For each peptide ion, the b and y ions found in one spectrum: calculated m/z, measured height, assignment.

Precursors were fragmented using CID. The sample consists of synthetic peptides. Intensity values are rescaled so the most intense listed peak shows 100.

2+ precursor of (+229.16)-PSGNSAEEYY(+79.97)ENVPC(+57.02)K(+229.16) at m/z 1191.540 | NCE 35
376.28 8.0 = y(1);
414.26 2.0 = b(2);
471.28 2.0 = b(3);
536.31 4.0 = y(2);
585.32 5.0 = b(4);
633.36 100.0 = y(3);
672.35 5.0 = b(5);
732.43 8.0 = y(4);
743.39 7.0 = b(6);
846.47 10.0 = y(5);
855.87 2.0 = y(11)++;
872.43 16.0 = b(7);
975.51 6.0 = y(6);
984.92 2.0 = y(14)++;
1001.47 16.0 = b(8);
1164.54 12.0 = b(9);
1218.54 5.0 = y(7);
1381.61 9.0 = y(8);
1407.57 5.0 = b(10);
1536.61 8.0 = b(11);
1639.69 1.0 = y(10);
1650.65 13.0 = b(12);
1710.73 3.0 = y(11);
1749.72 57.0 = b(13);
1797.76 2.0 = y(12);
1968.82 2.0 = y(14)

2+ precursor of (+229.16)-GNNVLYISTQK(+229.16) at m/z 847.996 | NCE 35
287.19 3.0 = b(1);
376.28 24.0 = y(1);
401.23 8.0 = b(2);
504.33 14.0 = y(2);
515.28 40.0 = b(3);
605.38 24.0 = y(3);
614.35 73.0 = b(4);
692.41 100.0 = y(4);
727.43 78.0 = b(5);
805.50 70.0 = y(5);
890.49 87.0 = b(6);
968.56 88.0 = y(6);
1003.58 64.0 = b(7);
1081.65 79.0 = y(7);
1090.61 22.0 = b(8);
1180.71 17.0 = y(8);
1191.66 8.0 = b(9);
1294.76 9.0 = y(9);
1319.72 11.0 = b(10);
1408.80 5.0 = y(10)

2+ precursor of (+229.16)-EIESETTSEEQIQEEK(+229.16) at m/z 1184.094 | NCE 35
359.21 23.0 = b(1);
376.28 48.0 = y(1);
472.30 36.0 = b(2);
505.32 44.0 = y(2);
601.34 87.0 = b(3);
634.36 59.0 = y(3);
688.37 47.0 = b(4);
725.37 1.0 = y(10)++;
762.42 82.0 = y(4);
775.89 1.0 = y(11)++;
817.41 93.0 = b(5);
840.41 6.0 = y(12)++;
875.50 77.0 = y(5);
883.93 3.0 = y(13)++;
918.46 54.0 = b(6);
948.45 2.0 = y(14)++;
1003.56 75.0 = y(6);
1004.99 6.0 = y(15)++;
1019.51 50.0 = b(7);
1106.54 48.0 = b(8);
1132.60 100.0 = y(7);
1235.58 49.0 = b(9);
1261.65 44.0 = y(8);
1348.68 88.0 = y(9);
1364.63 82.0 = b(10);
1449.73 75.0 = y(10);
1492.69 91.0 = b(11);
1550.77 75.0 = y(11);
1605.77 70.0 = b(12);
1679.82 23.0 = y(12);
1733.83 42.0 = b(13);
1766.85 76.0 = y(13);
1862.87 27.0 = b(14);
1895.89 30.0 = y(14);
1991.91 35.0 = b(15)

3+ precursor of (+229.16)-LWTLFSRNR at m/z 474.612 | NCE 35
175.12 38.2 = y(1);
223.14 2.6 = y(3)++;
266.65 7.9 = y(4)++;
289.16 18.4 = y(2);
340.19 18.4 = y(5)++;
343.25 27.6 = b(1);
396.73 22.4 = y(6)++;
445.26 9.2 = y(3);
447.25 56.6 = y(7)++;
529.33 19.7 = b(2);
532.30 23.7 = y(4);
540.29 48.7 = y(8)++;
567.34 44.7 = b(7)++;
624.36 79.0 = b(8)++;
630.38 100.0 = b(3);
679.36 19.7 = y(5);
743.47 51.3 = b(4);
792.45 11.8 = y(6);
890.53 3.9 = b(5);
893.50 3.9 = y(7);
977.57 2.6 = b(6)

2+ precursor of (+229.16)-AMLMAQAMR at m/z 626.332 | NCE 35
288.65 9.1 = y(5)++;
301.21 45.5 = b(1);
306.16 9.1 = y(2);
377.20 22.7 = y(3);
432.25 50.0 = b(2);
476.23 4.5 = y(8)++;
505.26 18.2 = y(4);
545.33 63.6 = b(3);
576.29 50.0 = y(5);
676.37 100.0 = b(4);
707.33 45.5 = y(6);
747.41 50.0 = b(5);
820.42 54.5 = y(7);
875.47 77.3 = b(6);
946.51 68.2 = b(7);
951.46 63.6 = y(8);
1077.55 45.5 = b(8)

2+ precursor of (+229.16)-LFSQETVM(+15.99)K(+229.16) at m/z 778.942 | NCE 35
343.25 77.0 = b(1);
376.28 49.0 = y(1);
490.32 71.0 = b(2);
523.31 31.0 = y(2);
577.35 45.0 = b(3);
607.82 1.0 = y(8)++;
622.38 15.0 = y(3);
705.41 43.0 = b(4);
723.43 39.0 = y(4);
834.46 100.0 = b(5);
852.47 29.0 = y(5);
935.50 51.0 = b(6);
980.53 19.0 = y(6);
1034.57 72.0 = b(7);
1067.56 49.0 = y(7);
1181.61 19.0 = b(8);
1214.63 62.0 = y(8)

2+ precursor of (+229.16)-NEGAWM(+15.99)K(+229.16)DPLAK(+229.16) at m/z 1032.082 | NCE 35
376.28 7.0 = y(1);
447.31 7.0 = y(2);
473.26 4.0 = b(2);
530.28 1.0 = b(3);
560.40 1.0 = y(3);
601.31 3.0 = b(4);
657.45 100.0 = y(4);
703.86 9.0 = b(8)++;
731.93 1.0 = y(8)++;
772.48 4.0 = y(5);
787.39 5.0 = b(5);
795.96 5.0 = y(10)++;
808.93 2.0 = b(10)++;
844.45 3.0 = b(11)++;
860.48 2.0 = y(11)++;
934.43 3.0 = b(6);
1129.73 4.0 = y(6);
1276.77 1.0 = y(7);
1291.69 2.0 = b(7);
1406.71 52.0 = b(8);
1462.85 1.0 = y(8);
1590.91 2.0 = y(10);
1616.85 1.0 = b(10);
1687.89 3.0 = b(11)

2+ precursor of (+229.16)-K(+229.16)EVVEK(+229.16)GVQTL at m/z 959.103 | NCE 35
587.43 20.0 = b(1);
700.96 38.0 = b(6)++;
716.47 26.0 = b(2);
729.47 45.0 = b(7)++;
779.00 68.0 = b(8)++;
815.54 25.0 = b(3);
843.03 100.0 = b(9)++;
874.56 42.0 = y(6);
893.56 40.0 = b(10)++;
914.61 26.0 = b(4);
1003.60 19.0 = y(7);
1043.65 42.0 = b(5);
1102.67 16.0 = y(8);
1201.74 18.0 = y(9);
1330.78 20.0 = y(10);
1400.91 5.0 = b(6);
1457.93 2.0 = b(7);
1557.00 5.0 = b(8)